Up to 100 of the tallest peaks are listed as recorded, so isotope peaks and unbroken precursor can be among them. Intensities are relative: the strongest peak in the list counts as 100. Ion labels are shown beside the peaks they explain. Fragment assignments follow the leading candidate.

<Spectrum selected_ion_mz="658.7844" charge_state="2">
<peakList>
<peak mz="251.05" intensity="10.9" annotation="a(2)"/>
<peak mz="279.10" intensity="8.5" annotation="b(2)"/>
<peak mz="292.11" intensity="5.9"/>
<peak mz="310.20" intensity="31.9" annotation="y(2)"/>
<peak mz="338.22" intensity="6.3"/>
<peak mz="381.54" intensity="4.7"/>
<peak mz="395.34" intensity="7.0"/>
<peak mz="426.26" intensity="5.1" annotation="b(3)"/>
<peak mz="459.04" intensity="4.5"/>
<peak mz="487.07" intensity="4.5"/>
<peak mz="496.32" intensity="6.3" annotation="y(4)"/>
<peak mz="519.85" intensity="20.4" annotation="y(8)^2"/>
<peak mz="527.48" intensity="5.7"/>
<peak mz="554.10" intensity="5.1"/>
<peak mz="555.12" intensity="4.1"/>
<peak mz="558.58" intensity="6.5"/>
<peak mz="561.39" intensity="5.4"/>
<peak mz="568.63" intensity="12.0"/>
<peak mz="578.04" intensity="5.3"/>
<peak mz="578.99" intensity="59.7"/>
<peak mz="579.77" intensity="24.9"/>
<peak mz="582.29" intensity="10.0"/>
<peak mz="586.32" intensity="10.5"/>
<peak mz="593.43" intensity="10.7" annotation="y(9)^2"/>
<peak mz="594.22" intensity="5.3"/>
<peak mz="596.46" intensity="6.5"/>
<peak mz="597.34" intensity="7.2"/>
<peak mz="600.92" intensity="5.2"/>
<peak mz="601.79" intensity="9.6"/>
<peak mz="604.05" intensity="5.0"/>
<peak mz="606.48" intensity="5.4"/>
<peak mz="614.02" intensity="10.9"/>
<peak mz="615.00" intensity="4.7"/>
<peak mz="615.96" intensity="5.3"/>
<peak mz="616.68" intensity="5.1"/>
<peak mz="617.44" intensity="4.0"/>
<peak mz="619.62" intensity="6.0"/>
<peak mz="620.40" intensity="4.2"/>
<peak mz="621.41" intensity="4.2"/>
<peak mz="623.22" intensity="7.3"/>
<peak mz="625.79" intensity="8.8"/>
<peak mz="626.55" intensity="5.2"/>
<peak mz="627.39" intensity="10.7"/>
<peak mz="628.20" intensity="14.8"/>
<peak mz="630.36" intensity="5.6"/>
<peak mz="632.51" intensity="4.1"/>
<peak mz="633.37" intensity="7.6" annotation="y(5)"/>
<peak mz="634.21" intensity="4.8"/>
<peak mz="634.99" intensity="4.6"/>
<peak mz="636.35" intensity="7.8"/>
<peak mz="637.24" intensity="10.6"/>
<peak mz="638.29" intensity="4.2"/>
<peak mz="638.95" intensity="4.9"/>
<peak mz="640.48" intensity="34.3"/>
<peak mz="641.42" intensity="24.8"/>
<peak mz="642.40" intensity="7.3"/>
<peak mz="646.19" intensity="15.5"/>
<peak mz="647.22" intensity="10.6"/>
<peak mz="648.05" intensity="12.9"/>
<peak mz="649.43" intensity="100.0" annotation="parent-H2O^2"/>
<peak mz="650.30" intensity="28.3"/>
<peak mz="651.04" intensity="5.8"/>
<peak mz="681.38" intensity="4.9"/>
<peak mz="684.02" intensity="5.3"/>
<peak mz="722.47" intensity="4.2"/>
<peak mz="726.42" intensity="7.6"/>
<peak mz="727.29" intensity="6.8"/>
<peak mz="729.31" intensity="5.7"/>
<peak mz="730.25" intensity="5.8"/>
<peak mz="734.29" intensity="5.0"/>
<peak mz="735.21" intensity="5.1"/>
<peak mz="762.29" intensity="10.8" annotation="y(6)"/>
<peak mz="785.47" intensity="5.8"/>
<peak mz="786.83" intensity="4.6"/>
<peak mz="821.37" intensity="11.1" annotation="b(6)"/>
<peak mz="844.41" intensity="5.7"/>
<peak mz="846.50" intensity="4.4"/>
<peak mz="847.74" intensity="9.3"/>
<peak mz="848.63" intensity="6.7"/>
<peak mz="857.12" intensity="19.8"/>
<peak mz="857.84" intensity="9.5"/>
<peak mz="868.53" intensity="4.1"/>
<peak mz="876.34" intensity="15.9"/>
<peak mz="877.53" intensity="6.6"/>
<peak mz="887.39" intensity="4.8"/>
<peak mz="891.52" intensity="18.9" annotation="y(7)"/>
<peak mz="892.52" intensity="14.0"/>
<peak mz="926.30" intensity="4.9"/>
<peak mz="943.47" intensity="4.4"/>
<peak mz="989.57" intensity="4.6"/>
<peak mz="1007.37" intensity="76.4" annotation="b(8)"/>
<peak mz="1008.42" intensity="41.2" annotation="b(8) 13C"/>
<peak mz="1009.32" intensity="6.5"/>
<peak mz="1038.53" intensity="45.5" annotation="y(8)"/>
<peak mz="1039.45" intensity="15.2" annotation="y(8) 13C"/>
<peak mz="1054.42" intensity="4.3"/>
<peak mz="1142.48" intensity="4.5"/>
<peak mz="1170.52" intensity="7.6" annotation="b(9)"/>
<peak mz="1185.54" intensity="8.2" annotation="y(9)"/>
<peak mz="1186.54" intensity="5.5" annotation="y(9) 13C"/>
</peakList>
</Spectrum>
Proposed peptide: MFFEEHADYK
Confidence in the match: 0.99
Molecular formula: C61H81N13O18S
Monoisotopic mass: 1315.5543 Da
Intensity explained: 39%
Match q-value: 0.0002
Organism: Ceratopteris richardii

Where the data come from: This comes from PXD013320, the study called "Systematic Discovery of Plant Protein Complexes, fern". Sample origin: Ceratopteris richardii. Experimental condition: run type: fraction series; material: frond extract; extract: native extract, size exclusion chromatography. Digestion enzyme: trypsin. Acquisition was done on Orbitrap Fusion. Fragment m/z values are accurate only to about 0.5.